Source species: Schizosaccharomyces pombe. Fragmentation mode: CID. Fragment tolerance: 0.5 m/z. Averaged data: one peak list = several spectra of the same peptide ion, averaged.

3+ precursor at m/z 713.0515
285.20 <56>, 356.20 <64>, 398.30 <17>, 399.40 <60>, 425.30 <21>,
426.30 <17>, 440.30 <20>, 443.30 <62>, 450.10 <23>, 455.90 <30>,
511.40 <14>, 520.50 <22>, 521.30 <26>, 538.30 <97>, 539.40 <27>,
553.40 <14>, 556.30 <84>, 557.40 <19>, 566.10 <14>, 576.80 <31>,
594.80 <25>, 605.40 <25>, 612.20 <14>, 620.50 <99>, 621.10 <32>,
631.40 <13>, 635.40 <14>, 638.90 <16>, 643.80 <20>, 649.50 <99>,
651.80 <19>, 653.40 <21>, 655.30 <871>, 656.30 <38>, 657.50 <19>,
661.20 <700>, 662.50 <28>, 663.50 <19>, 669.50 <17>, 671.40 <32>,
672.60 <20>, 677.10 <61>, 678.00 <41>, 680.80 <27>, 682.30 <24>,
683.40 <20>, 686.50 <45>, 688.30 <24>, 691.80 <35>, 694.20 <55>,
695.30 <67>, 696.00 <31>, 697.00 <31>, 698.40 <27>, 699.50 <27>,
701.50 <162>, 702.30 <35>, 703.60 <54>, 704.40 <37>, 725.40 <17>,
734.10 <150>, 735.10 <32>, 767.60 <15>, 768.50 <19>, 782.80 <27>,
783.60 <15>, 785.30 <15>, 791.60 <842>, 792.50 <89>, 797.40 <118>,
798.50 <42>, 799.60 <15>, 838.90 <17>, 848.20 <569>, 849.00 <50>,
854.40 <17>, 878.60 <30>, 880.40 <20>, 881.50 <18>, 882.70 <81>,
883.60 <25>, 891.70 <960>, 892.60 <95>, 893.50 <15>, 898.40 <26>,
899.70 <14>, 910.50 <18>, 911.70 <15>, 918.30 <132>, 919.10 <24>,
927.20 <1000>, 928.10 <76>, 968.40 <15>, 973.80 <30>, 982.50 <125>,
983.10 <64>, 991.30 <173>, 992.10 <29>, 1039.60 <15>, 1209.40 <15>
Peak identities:
| m/z | ion |
|---|---|
| 440.30 | y3+ +QHR |
| 797.40 | y6+ +PFI |
| 576.80 | y9++ +LEI |
| 620.50 | y10++ +S |
| 677.10 | y11++ +L |
| 734.10 | y12++ +N |
| 791.60 | y13++ +D |
| 848.20 | y14++ +L |
| 891.70 | y15++ +S |
| 927.20 | y16++ +A |
| 991.30 | y17++ +Q |
| 661.20 | y17+++ |
| 285.20 | b3+ +GVQ |
| 356.20 | b4+ +A |
| 443.30 | b5+ +S |
| 556.30 | b6+ +L |
| 671.40 | b7+ +D |
| 898.40 | b9+ +NL |
| 882.70 | y15-H2O++ |
| 425.30 | b5-H2O+ |
| 538.30 | b6-H2O+ |
| 653.40 | b7-H2O+ |
| 918.30 | y16-H2O++ or y16-NH3++ |
| 539.40 | b6-H2O+ iso1 |
| 557.40 | b6+ iso1 |
| 798.50 | y6+ iso1 |
Possible identities:
  GVQASLDNLSLEIPFIQHR | secure
Formula: C95H153N27O29; Calculated monoisotopic mass: 2136.1328 Da; Share of listed intensity explained: 63%; Backbone bonds with an ion: 11 of 18; Organism: Schizosaccharomyces pombe; Residues the ladder does not order: G1-V2, L11-I13, P14-I16, Q17-R19